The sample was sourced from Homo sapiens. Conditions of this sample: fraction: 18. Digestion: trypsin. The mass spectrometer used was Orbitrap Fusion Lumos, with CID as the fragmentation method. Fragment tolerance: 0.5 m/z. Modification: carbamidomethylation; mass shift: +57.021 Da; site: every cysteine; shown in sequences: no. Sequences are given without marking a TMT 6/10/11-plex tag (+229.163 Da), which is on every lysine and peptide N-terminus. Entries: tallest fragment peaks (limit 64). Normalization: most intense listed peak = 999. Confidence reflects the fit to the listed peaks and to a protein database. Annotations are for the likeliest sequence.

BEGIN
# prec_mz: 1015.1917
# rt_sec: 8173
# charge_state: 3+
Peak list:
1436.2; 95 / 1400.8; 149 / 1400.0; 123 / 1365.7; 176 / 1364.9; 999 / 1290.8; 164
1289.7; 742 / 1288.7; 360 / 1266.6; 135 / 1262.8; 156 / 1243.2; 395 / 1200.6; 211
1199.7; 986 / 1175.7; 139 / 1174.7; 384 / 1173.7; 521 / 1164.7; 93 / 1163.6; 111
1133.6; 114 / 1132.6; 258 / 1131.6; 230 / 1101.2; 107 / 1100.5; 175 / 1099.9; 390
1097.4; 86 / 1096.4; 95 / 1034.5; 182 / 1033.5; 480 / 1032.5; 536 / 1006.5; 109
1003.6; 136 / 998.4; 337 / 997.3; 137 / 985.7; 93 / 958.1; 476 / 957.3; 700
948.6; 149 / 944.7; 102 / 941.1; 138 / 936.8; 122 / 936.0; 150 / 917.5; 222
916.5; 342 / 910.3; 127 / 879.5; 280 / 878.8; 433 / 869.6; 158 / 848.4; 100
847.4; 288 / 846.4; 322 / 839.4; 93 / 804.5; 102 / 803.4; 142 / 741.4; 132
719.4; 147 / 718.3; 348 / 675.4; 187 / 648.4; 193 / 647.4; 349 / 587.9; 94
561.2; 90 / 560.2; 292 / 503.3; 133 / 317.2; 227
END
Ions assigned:
ion	m/z
y3	317.2
y4	503.3
y5	560.2
y6	647.4
y7	718.3
y8	846.4
y9	1032.5
y10	1131.6
y16(2+)	878.8
y17(2+)	936.0
b4	675.4
b5	803.4
b6	916.5
b7	1003.6
b9	1173.7
b10	1288.7
b16(2+)	957.3
b17(2+)	1006.5
b18(2+)	1099.9
b19(2+)	1163.6
b24(2+)	1400.0
y5 M+1	561.2
y6 M+1	648.4
y7 M+1	719.4
b6 M+1	917.5
b9 M+1	1174.7
Suggested sequence: FQAVQISGLDPNGEQVVWQASGWAAR
Posterior probability: 0.99
Mods: only the fixed ones | Intensity explained: 45% | Backbone bonds with an ion: 15 of 25 | Species: Homo sapiens